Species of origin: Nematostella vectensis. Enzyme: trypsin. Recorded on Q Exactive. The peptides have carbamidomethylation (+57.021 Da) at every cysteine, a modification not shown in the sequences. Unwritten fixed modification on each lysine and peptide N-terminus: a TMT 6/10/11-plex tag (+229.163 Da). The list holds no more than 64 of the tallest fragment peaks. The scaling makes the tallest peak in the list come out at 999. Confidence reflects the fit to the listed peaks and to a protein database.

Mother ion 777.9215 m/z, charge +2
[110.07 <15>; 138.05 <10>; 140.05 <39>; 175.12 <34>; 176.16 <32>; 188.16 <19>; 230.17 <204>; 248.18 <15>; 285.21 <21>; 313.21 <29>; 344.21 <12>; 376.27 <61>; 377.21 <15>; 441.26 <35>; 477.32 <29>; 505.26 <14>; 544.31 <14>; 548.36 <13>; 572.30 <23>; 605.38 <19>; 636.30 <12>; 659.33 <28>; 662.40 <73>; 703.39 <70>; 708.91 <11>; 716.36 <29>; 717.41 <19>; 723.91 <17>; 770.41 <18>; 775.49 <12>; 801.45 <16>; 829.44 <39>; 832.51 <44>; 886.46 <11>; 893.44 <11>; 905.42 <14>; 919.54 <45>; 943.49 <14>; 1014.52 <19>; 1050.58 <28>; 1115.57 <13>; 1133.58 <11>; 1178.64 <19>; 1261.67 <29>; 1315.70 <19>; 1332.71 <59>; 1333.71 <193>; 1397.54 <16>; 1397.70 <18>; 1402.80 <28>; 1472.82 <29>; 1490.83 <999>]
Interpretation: M(ox)QMSGIGGATK
Confidence in the match: 0.99
Mods: oxidation on M1
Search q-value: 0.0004
Source protein: Mitochondrial 2-oxoglutarate/malate carrier protein (NEMVEDRAFT_v1g239058, A7RL59)
Protein's organism: Nematostella vectensis
Annotated peaks: 230.17: whole tag; 376.27: y1+; 377.21: b1+; 441.26: b2-CH4SO+; 477.32: y2+; 505.26: b2+; 548.36: y3+; 572.30: b3-CH4SO+; 605.38: y4+; 636.30: b3+; 659.33: b4-CH4SO+; 662.40: y5+; 716.36: b5-CH4SO+; 775.49: y6+; 829.44: b6-CH4SO+; 832.51: y7+; 886.46: b7-CH4SO+; 893.44: b6+; 919.54: y8+; 943.49: b8-CH4SO+; 1014.52: b9-CH4SO+; 1050.58: y9+; 1115.57: b10-CH4SO+; 1178.64: y10+